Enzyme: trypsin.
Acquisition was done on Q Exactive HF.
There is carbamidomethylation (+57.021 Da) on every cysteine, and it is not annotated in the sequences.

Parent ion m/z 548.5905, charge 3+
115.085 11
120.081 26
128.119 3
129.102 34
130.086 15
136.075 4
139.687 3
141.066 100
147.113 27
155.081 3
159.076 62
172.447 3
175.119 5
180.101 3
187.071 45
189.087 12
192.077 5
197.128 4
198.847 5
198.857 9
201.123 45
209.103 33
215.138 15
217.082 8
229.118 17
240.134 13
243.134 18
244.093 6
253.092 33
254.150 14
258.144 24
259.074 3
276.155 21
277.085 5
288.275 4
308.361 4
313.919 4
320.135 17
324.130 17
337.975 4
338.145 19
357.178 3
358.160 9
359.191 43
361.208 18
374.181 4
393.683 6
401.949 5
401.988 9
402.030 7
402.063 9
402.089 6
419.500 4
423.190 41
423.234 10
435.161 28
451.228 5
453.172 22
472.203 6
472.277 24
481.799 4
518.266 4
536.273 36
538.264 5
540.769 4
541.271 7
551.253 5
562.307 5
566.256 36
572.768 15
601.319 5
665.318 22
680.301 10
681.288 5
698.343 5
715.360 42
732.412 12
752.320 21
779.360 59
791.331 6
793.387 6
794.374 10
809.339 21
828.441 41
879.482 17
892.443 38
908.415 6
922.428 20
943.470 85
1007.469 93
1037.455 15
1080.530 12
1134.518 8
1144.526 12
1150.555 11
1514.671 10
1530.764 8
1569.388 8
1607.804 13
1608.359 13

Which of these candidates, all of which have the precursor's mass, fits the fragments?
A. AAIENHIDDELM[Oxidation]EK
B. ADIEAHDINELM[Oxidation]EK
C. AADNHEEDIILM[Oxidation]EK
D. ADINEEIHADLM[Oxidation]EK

Option B: ADIEAHDINELM[Oxidation]EK.

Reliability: 0.99
Ions assigned:
y1-H2O: 129.102
y1-NH3: 130.086
y1: 147.113
a2: 159.076
b2: 187.071
y2-H2O: 258.144
y2: 276.155
int EAH-H2O: 320.135
int AHD: 324.130
int EAH: 338.145
int INE: 357.178
int DIE: 358.160
y3-CH4SO: 359.191
y3: 423.190
int IEAH: 451.228
int EAHD: 453.172
int DINE: 472.203
y4-CH4SO: 472.277
y4-H2O: 518.266
y4: 536.273
y9-CH4SO 2+: 540.769
y9 2+: 572.768
y5-CH4SO: 601.319
y5: 665.318
y6-CH4SO: 715.360
b7: 752.320
y6: 779.360
y7-CH4SO: 828.441
y7: 892.443
y8-CH4SO: 943.470
y8: 1007.469
y9-CH4SO: 1080.530
y9: 1144.526